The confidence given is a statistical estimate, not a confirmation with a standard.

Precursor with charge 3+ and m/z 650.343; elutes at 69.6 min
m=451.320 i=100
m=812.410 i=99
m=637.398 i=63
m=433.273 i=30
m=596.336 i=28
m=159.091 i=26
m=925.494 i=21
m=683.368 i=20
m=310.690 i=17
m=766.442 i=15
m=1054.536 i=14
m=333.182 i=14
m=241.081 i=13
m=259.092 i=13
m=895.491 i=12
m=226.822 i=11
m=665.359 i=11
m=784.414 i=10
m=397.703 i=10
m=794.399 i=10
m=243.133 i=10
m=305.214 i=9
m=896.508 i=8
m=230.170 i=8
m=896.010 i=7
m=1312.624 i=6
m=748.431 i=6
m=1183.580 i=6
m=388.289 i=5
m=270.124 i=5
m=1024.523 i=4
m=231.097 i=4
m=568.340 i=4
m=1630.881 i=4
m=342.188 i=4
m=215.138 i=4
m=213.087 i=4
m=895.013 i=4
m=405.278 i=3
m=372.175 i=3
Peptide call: (+304.21)-QYSELEEEWK(+304.21)
P(correct): 0.99
Explained intensity: 87%
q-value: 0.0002
Fragment ions:
159.09,Imm-W
215.14,internal EL-CO
231.10,internal EE-CO
241.08,internal EE-H2O
243.13,internal EL
259.09,internal EE
305.21,tag ion
310.69,y2-NH3 2+
372.18,internal ELE
405.28,a1
433.27,b1
451.32,y1
568.34,a2
596.34,b2
637.40,y2
665.36,b3-H2O
683.37,b3
748.43,y3-H2O
766.44,y3
784.41,a4
794.40,b4-H2O
812.41,b4
895.49,y4
925.49,b5
1024.52,y5
1054.54,b6
1183.58,b7
1312.62,b8

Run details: Proteolytic enzyme: trypsin. The mass spectrometer used for acquisition was Orbitrap Fusion Lumos.